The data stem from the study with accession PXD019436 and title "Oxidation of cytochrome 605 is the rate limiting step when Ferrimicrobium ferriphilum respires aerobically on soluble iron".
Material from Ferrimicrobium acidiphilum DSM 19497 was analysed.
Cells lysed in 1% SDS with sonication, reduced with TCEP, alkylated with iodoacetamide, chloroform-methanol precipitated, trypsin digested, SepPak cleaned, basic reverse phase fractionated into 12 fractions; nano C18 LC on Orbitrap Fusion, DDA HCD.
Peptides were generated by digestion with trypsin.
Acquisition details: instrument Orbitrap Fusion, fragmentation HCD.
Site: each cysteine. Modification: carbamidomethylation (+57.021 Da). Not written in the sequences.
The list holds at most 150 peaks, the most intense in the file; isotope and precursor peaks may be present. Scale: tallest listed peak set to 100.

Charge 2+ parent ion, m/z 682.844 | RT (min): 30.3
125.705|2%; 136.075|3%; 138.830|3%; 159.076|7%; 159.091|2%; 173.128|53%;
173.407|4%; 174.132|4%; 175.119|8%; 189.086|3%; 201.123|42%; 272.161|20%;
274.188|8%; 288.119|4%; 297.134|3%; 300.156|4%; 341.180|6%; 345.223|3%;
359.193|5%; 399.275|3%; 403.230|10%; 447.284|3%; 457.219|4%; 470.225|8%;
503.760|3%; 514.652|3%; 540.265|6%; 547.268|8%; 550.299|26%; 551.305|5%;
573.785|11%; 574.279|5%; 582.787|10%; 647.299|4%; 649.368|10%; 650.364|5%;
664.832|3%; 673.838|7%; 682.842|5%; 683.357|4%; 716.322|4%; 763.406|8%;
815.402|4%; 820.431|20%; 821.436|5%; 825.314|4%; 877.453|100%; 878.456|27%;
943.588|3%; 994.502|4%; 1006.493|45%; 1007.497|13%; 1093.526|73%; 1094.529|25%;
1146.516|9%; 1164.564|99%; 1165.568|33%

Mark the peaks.
175.119 = y1, 274.188 = y2, 403.230 = y3, 550.299 = y4, 649.368 = y5, 763.406 = y6, 820.431 = y7, 877.453 = y8, 1006.493 = y9, 1093.526 = y10, 547.268 = y10^2, 1164.564 = y11, 582.787 = y11^2, 201.123 = b2, 272.161 = b3, 359.193 = b4, 716.322 = b8, 573.785 = y11-H2O^2, 574.279 = y11-NH3^2, 341.180 = b4-H2O, 470.225 = b5-H2O, 173.128 = a2, 673.838 = precursor-H2O^2, 682.842 = precursor^2, 159.076 = internal AS, 288.119 = internal ASE, 174.132 = a2 13C, 551.305 = y4 13C, 821.436 = y7 13C, 878.456 = y8 13C, 1007.497 = y9 13C, 1094.529 = y10 13C, 1165.568 = y11 13C

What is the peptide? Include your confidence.
SIASEGGNVFEVR
Certainty: confident

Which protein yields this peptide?
Type I restriction enzyme EcoKI subunit R (FEAC_19760, A0A0D8FT05), residues 1100 to 1112.

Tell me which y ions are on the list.
y1, y2, y3, y4, y5, y6, y7, y8, y9, y10 and y11.

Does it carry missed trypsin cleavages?
It has none.